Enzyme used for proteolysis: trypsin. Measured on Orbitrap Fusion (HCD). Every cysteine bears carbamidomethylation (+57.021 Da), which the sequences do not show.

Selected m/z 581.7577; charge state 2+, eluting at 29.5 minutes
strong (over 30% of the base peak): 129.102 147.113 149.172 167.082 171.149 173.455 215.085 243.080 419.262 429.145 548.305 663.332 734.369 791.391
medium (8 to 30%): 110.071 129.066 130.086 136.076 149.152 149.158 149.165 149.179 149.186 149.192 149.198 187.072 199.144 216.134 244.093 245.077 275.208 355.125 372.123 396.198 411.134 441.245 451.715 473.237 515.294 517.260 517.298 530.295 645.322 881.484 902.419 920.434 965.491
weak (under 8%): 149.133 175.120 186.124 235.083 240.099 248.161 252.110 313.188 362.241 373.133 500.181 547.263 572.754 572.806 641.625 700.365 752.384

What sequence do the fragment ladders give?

Charge 2+ and m/z 581.7577 put the neutral mass of the precursor at 1161.501 Da.

The y series is read from the C-terminus and starts from water plus a proton (19.018):
y1 147.113: +128.095 = K
y2 275.208: +128.095 = K
y3 362.241: +87.033 = S
y4 419.262: +57.021 = G
y5 548.305: +129.043 = E
y6 663.332: +115.027 = D
y7 734.369: +71.037 = A
y8 791.391: +57.022 = G
y9 920.434: +129.043 = E
Last y ion to MH+: 242.07 = a gap that this step does not resolve

b-ion ladder, read starting at the N-terminus, from a single proton (1.007):
b? 243.080: +242.073 = a gap that this step does not resolve
b? 372.123: +129.043 = E
b? 429.145: +57.022 = G
b? 500.181: +71.036 = A

Combined: (242.073 Da)EGADEGSKK. These steps give only the mass of each gap.

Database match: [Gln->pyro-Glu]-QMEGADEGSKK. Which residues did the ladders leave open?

242.073: [Gln->pyro-Glu]-QM, 242.073 by calculation
Total: 1161.497 Da calculated, 1161.501 Da from the precursor.

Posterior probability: 99%
Interpreted peaks:
int. GA: 129.066
y1-H2O: 129.102
y1-NH3: 130.086
y1: 147.113
int. EG: 187.072
a2: 215.085
int. SK: 216.134
b2: 243.080
int. GAD: 244.093
int. DE: 245.077
y2: 275.208
y3: 362.241
b3: 372.123
int. EGAD: 373.133
y8²⁺: 396.198
b4-H2O: 411.134
y4: 419.262
b4: 429.145
y9-H2O²⁺: 451.715
b5: 500.181
y5-H2O: 530.295
y5: 548.305
p-H2O²⁺: 572.754
y6-H2O: 645.322
y6: 663.332
y7: 734.369
y8: 791.391
y9-H2O: 902.419
y9: 920.434